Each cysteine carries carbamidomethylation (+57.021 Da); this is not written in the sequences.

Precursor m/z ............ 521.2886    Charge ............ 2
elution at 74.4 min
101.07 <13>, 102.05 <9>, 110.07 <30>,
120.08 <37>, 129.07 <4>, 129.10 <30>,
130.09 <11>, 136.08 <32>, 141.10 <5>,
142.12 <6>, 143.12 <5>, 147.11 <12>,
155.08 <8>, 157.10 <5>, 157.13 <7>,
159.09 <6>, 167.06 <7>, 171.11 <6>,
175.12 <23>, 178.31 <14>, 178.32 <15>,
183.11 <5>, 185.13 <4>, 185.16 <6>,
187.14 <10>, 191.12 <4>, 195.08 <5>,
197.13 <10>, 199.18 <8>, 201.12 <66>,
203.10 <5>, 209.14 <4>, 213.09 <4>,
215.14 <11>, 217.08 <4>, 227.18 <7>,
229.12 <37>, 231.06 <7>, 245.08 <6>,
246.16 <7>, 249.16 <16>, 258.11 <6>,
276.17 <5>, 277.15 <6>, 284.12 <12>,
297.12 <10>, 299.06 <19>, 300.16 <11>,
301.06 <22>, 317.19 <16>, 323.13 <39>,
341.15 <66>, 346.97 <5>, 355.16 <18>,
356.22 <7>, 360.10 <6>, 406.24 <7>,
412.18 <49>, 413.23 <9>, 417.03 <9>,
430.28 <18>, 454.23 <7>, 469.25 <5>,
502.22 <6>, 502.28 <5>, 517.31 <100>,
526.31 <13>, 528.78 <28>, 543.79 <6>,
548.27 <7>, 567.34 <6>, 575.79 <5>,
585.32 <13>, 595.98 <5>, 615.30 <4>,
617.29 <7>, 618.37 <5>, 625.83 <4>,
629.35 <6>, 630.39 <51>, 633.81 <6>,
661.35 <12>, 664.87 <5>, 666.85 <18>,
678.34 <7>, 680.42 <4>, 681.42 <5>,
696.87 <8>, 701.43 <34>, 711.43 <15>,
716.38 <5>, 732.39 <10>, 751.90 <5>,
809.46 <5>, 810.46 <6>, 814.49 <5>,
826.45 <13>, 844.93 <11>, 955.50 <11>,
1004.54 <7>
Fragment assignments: 175.12 [y1 +R] | 246.16 [y2 +A] | 317.19 [y3 +A] | 430.28 [y4 +L] | 517.31 [y5 +S] | 630.39 [y6 +L] | 701.43 [y7 +A] | 213.09 [b2 +(-17.03)-QT] | 341.15 [b3 +Q] | 412.18 [b4 +A] | 406.24 [y8-H2O++] | 195.08 [b2-H2O] | 323.13 [b3-H2O] | 101.07 [imm Q]
Sequence: (-17.03)-QTQALSLAAR
Estimated confidence: tentative, 50%
Could also be: (-17.03)-QTQAISLAAR (tentative, 50%)
Observed mass: 1040.563 Da
Likely co-fragmented peptide: DLAPGEAVYITEDGKLHTR, 4+, precursor 522.02. Ions: 229.12 [b2] | 276.17 [y2] | 300.16 [b3] | 413.23 [y3] | 454.23 [b5] | 526.31 [y4] | 711.43 [y6] | 826.45 [y7] | 955.50 [y8]

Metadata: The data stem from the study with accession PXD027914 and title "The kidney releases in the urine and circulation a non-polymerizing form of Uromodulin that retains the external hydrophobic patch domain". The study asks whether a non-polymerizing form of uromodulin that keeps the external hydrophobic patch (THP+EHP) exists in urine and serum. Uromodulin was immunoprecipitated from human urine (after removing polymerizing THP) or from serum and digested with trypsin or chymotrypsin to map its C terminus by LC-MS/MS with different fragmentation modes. Recorded for this sample: organism: Homo sapiens; method: Orbitrap Fusion Lumos, trypsin digest, EThcD. Protease for the digest: trypsin. Fragmentation | HCD.